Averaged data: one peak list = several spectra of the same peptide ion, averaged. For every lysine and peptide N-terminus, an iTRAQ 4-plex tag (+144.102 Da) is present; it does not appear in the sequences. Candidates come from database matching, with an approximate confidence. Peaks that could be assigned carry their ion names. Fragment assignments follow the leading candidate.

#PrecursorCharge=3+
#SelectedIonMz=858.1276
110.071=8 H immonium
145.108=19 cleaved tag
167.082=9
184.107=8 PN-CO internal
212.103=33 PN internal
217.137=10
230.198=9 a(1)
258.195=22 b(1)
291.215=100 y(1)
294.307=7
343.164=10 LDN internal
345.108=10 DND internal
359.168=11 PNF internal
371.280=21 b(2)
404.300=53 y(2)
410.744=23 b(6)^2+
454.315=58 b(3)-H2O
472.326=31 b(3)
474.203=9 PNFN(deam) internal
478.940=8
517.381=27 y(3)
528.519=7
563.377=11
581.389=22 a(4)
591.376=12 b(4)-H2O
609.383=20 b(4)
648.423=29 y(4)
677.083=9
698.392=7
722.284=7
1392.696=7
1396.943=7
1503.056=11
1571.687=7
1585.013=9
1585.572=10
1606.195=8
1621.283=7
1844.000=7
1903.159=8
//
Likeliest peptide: IITHPNFN(deam)GNTLDNDIMLIK
Probability correct: 0.70
Next best: IITHPNFNGN(deam)TLDNDIMLIK (0.10); IITHPNFNGNTLDN(deam)DIMLIK (0.05)

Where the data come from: Species of origin: Arabidopsis thaliana. For these spectra the fragmentation method was HCD.